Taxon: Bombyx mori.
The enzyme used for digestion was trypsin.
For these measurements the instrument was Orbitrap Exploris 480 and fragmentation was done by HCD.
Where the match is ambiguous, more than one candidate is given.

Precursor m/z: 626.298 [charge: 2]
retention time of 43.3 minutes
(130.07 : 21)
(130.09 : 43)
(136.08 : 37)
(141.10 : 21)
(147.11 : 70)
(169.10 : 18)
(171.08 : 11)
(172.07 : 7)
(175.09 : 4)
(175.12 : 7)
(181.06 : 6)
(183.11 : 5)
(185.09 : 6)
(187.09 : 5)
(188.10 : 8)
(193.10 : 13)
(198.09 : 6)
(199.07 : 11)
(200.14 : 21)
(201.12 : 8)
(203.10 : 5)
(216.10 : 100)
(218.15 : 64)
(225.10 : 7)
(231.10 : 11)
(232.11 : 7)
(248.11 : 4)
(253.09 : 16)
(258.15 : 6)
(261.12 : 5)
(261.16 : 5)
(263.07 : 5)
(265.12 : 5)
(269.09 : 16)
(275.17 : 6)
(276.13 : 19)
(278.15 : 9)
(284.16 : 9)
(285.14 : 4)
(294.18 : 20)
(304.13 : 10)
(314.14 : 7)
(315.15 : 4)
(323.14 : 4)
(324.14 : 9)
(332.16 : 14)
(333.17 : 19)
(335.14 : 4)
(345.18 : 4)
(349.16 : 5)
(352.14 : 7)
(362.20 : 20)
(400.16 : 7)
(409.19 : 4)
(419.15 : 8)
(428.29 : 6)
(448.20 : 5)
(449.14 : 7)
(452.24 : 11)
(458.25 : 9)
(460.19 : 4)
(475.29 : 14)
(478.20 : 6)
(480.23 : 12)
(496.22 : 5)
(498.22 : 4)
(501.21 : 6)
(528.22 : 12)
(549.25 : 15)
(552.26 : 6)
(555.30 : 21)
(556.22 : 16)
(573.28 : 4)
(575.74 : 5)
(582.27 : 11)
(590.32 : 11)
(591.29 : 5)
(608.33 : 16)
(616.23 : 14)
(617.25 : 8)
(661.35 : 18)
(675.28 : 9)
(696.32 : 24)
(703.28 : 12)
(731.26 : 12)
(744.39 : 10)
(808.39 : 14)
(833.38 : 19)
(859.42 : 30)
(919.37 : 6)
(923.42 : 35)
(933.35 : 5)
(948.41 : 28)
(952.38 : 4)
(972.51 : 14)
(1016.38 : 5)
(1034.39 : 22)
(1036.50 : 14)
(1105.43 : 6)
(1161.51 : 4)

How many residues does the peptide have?
11 amino acid residues.

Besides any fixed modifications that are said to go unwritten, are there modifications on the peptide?
Yes. What should be reported: oxidation on M5.

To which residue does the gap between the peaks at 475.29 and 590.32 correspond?
gap=115.03; residue=aspartate (D); residue mass=115.03

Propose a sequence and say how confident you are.
TNIDM[Oxidation]ADLSQK 0.99

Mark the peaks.
216.10 = b2, 147.11 = y1, 130.09 = y1-NH3, 923.42 = y8, 859.42 = y8-CH4SO, 362.20 = y3, 661.35 = y6, 972.51 = y9-CH4SO, 1036.50 = y9, 808.39 = y7, 475.29 = y4, 590.32 = y5, 199.07 = b2-NH3, 744.39 = y7-CH4SO, 188.10 = a2, 449.14 = int(DM[Oxidation]AD), 198.09 = b2-H2O, 258.15 = y2-NH3, 275.17 = y2, 345.18 = y3-NH3

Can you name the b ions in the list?
b2.

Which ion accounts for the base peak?
The m/z 216.10 peak is b2, meaning the first 2 residues (TN), charge 1+.

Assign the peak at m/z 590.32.
m/z 590.32 is identified as y5, representing the last 5 residues (DLSQK), charge 1+.